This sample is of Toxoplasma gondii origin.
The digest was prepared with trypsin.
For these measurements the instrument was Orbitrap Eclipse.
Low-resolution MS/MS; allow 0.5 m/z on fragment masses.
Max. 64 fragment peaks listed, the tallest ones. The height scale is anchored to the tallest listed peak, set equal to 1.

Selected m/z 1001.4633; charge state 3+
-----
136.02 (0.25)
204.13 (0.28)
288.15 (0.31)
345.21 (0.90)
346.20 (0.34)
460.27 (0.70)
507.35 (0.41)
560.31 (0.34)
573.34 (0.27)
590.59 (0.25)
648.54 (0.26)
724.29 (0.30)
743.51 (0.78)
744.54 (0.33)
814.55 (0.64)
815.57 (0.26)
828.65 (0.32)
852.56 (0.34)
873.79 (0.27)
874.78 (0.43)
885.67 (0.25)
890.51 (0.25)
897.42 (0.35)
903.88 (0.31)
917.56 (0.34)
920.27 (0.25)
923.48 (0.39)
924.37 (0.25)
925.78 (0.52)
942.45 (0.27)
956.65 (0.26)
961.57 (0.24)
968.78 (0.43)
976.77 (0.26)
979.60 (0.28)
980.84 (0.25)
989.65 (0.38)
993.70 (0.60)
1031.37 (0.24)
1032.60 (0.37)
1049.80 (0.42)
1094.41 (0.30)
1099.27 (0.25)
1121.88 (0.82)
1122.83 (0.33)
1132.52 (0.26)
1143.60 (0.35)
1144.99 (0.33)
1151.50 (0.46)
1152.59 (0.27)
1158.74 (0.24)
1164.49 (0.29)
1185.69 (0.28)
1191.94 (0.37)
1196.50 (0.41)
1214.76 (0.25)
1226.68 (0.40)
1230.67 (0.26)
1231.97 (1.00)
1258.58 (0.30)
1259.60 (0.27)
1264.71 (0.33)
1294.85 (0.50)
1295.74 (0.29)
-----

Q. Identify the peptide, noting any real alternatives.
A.
  EADPTKGFNAQTGEYVDM[Oxidation]M[Oxidation]AAGIIDPTK, probability 99%

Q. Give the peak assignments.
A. 136.02 immonium Y, 288.15 a3, 345.21 y3, 460.27 y4, 573.34 y5, 590.59 y11^2, 724.29 b14^2, 743.51 y7, 744.54 y7 iso1, 814.55 y8, 815.57 y8 iso1, 885.67 y9, 942.45 b9-18, 1032.60 y10, 1294.85 y12

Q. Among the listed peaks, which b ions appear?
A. b14.

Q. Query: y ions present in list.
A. y3, y4, y5, y7, y8, y9, y10, y11 and y12.

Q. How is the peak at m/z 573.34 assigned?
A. The ion y5 gives the peak at m/z 573.34; it corresponds to the last 5 residues (IDPTK), charge 1+.

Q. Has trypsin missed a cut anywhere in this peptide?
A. After K6; 1 in total.